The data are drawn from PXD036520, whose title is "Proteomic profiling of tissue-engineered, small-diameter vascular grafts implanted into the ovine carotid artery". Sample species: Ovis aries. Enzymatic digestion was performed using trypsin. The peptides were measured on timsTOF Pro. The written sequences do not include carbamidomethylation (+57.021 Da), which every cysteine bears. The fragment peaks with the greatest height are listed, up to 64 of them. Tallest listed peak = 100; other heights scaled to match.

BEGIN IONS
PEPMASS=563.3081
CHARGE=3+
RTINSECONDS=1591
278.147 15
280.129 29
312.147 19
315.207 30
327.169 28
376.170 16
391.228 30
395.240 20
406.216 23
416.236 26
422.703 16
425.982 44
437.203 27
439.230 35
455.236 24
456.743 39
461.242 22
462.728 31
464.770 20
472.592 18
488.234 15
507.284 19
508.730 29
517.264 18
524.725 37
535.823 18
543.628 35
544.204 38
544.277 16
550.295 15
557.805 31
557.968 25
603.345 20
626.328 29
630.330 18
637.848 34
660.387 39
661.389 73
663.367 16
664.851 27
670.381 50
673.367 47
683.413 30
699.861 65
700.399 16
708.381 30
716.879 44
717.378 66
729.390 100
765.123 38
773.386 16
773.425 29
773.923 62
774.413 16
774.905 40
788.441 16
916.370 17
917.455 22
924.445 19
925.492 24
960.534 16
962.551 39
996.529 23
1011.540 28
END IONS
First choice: [Carbamyl]-VLSAADKSNVKAAWGK
How sure: speculative
Other possibilities: none in contention
Assigned peaks: 315.207 is a3, 461.242 is y4, 637.848 is y12^2, 660.387 is y6, 664.851 is y13-NH3^2, 673.367 is y13^2, 708.381 is y14-NH3^2, 716.879 is y14^2, 717.378 is y14^2+i, 773.425 is y15^2, 960.534 is y9